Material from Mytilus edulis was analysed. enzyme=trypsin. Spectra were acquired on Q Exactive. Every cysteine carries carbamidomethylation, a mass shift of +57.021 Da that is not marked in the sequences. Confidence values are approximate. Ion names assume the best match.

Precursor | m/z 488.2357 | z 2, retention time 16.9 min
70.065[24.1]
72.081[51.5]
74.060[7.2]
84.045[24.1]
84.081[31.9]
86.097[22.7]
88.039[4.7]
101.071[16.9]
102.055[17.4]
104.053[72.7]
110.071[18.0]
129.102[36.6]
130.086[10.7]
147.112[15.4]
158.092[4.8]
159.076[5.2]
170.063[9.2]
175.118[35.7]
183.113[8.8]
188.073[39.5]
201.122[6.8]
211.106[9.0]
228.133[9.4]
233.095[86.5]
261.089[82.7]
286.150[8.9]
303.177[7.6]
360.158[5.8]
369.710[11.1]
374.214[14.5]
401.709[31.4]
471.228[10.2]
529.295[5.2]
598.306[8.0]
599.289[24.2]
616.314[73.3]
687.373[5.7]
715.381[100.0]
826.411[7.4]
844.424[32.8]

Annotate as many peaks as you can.
715.38  y6
233.10  a2
261.09  b2
616.31  y5
104.05  imm(M)
72.08  imm(V)
175.12  y1
844.42  y7
599.29  y5-NH3
84.05  imm(E-H2O)
102.06  imm(E)
101.07  imm(Q)
374.21  y3
471.23  y4-NH3
228.13  int(VQ)
286.15  y2-NH3
303.18  y2
826.41  y7-H2O
360.16  b3
158.09  y1-NH3

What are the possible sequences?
{"MEVQNAQR": "99%"}